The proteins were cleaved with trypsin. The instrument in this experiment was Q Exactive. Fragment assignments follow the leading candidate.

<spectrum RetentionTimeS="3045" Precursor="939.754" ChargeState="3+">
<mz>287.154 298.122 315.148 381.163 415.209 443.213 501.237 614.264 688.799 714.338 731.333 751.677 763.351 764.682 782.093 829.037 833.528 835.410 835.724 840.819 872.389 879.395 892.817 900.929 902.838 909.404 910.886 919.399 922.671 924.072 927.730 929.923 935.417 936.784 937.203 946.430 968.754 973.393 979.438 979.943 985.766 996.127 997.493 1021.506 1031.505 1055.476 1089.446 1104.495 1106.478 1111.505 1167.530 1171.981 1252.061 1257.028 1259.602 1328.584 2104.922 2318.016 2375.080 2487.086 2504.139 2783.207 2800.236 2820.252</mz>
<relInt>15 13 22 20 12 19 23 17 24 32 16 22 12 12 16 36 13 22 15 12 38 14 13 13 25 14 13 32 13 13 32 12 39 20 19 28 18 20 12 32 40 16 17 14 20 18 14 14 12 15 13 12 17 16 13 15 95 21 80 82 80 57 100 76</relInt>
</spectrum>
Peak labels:
- y16^2, 979.438
- y17 +F, 2104.922
- y19 +NV, 2318.016
- y20 +G, 2375.080
- y21^2 +Q, 1252.061
- b2 +WQ, 315.148
- b5 +QGN, 614.264
- b2-NH3, 298.122
- b9-H2O, 1089.446
- a2, 287.154
- a3, 415.209
Peptide: WQQGNVFSC[Carbamidomethyl]SVM[Oxidation]HEALHNHYTQK
Probability correct: 30%
Other possibilities: none close
Precursor neutral mass: 2816.240 Da